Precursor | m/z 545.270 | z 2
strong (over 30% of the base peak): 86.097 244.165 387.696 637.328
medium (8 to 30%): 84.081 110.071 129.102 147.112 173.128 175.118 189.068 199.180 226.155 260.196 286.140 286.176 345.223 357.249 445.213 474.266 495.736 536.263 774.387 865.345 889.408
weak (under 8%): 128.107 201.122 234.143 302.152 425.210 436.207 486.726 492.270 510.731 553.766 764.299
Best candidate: VTDHYEGLR (99%)
Modifications: none; Molecular formula: C47H72N14O16; Theoretical neutral mass: 1088.5251 Da; Share of listed intensity explained: 47%; Bond coverage: 7 of 8; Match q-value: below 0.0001; Organism: Bacillus atrophaeus; Neutral mass: 1088.525 Da; Residues the ladder does not order: G7-L8
Labelled peaks:
86.10 Imm-L/I
110.07 Imm-H
173.13 a(2)+
175.12 y(1)+
201.12 b(2)+
345.22 y(3)+
387.70 y(6)++
436.21 y(7)-H2O++
445.21 y(7)++
474.27 y(4)+
486.73 y(8)-H2O++
495.74 y(8)++
536.26 precursor-H2O++
637.33 y(5)+
774.39 y(6)+
889.41 y(7)+

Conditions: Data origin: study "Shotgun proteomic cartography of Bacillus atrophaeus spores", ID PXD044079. This one is from Bacillus atrophaeus ATCC 9372. The sample: strain: ATCC 9372; material: spores; extract: SDS-PAGE single band, trypsin digest. Digestion was done with trypsin. The peptides were measured on Q Exactive HF.